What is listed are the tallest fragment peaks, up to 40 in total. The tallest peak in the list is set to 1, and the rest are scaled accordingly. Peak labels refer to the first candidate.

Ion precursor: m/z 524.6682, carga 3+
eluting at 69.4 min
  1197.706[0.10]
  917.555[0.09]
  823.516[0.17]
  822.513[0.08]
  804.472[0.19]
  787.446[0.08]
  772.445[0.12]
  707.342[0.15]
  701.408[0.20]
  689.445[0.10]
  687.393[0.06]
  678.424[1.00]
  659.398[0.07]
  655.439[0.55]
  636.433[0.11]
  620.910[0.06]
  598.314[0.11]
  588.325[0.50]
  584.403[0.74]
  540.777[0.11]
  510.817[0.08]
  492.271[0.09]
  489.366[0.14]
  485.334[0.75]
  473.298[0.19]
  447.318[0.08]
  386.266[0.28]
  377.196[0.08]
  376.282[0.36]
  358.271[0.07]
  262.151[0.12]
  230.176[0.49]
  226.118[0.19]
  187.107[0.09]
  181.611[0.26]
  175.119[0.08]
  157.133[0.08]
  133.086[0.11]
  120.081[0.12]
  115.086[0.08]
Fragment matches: 689.445 is y4 | 804.472 is y5 +D | 917.555 is y6 +I | 386.266 is b2 +[+229.1629]-GV | 485.334 is b3 +V | 584.403 is b4 +V | 655.439 is b5 +A | 620.910 is b8++ +IDK[+229.1629] | 678.424 is b9++ +D | 787.446 is y5-NH3 | 358.271 is a2 | 473.298 is int(DK[+229.1629]) | 588.325 is int(DK[+229.1629]D) | 687.393 is int(DK[+229.1629]DV) | 701.408 is int(IDK[+229.1629]D)
Candidate: [+229.1629]-GVVVAIDK[+229.1629]DVV
How sure: confident, 99%
Close rivals: nothing close
Chemical formula: C66[13C]8H128N14[15N]2O20
Share of listed intensity explained: 58%
Cleavages seen: 8 of 10
Protein: Small ribosomal subunit protein bS1 (rpsA, P0AG69)
Residues: 26-36
Organism: Escherichia coli

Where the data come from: Sample: Escherichia coli. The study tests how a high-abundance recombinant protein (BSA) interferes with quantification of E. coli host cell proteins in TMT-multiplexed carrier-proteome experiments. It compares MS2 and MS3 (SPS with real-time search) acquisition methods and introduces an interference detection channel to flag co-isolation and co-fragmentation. Recorded for this sample: strain: DH5-alpha; material: cell lysate digest; medium: LB broth. Peptides were generated by digestion with trypsin. Mass spectrometer: Orbitrap Fusion. Fragmentation method: HCD.